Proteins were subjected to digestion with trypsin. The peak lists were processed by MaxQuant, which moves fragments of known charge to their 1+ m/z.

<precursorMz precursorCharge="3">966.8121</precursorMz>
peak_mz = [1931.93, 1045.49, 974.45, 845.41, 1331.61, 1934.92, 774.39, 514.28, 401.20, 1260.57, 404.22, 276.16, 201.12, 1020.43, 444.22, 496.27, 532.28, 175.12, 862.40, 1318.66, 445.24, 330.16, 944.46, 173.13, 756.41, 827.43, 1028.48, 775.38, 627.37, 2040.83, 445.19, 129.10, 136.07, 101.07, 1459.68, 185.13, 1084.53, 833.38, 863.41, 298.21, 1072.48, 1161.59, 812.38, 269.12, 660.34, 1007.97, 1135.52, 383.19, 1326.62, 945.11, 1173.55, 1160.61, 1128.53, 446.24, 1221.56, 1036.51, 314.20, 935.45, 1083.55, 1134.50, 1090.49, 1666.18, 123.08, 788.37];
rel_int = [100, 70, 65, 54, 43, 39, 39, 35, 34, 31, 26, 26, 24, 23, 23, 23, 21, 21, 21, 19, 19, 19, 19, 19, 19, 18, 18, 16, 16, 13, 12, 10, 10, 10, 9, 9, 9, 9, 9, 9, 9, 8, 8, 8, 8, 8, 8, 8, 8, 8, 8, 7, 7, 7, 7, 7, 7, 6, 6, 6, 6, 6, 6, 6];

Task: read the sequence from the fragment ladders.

Precursor record: m/z 966.8121 | charge 3+ | neutral mass 2897.414 Da.

y ladder (C-terminus first), start = water + proton (19.018):
y1 175.12: +156.10 = R
y2 276.16: +101.04 = T
y3 404.22: +128.06 = Q
y4 532.28: +128.06 = Q
y5 660.34: +128.06 = Q
y6 774.39: +114.05 = N
y7 845.41: +71.02 = A
y8 974.45: +129.04 = E
y9 1045.49: +71.04 = A
y10 1173.55: +128.06 = Q
y11 1260.57: +87.02 = S
y12 1331.61: +71.04 = A
y13 1459.68: +128.07 = Q
Gap from the last y ion to MH+: 1438.74 = a gap, not read here

From a start of one proton (1.007), the b ions read from the N-terminal end:
b2 201.12: +200.11 = a gap that fits L/I + S, or T + V (order open)
b3 330.16: +129.04 = E
b4 401.20: +71.04 = A
b5 514.28: +113.08 = L/I
b6 627.37: +113.09 = L/I
b7 756.41: +129.04 = E
b8 827.43: +71.02 = A
b? 1083.55: +256.12 = perhaps Q + Q
b? 1326.62: +243.07 = a gap that fits D + Q, or E + N (order open)

The complement of y 1459.68 lies 113.13 from b 1326.62: L/I

Result: [200.11]EALLEA[256.12][243.07]LQASQAEANQQQTR, incomplete where a mass is shown. L stands for leucine or isoleucine, which have the same mass.

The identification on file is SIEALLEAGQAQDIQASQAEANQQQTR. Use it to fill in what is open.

200.11 = SI (calculated 200.116)
256.12 = GQA (calculated 256.117)
243.07 = QD (calculated 243.086)
Calculated mass 2897.412 Da; observed 2897.414 Da.

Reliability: near certain, 99%
Peak assignments: Imm-Q at 101.07, a2 at 173.13, y1 at 175.12, AL internal at 185.13, b2 at 201.12, y2 at 276.16, ALL internal at 298.21, b3 at 330.16, b4-H2O at 383.19, b4 at 401.20, y3 at 404.22, b5-H2O at 496.27, b5 at 514.28, y4 at 532.28, b6 at 627.37, y5 at 660.34, b7 at 756.41, y6 at 774.39, b8 at 827.43, y7 at 845.41, y17-NH3 2+ at 935.45, y8 at 974.45, y18 2+ at 1007.97, y9-NH3 at 1028.48, y9 at 1045.49, b11 at 1083.55, y10 at 1173.55, y11 at 1260.57, b13 at 1326.62, y12 at 1331.61, y13 at 1459.68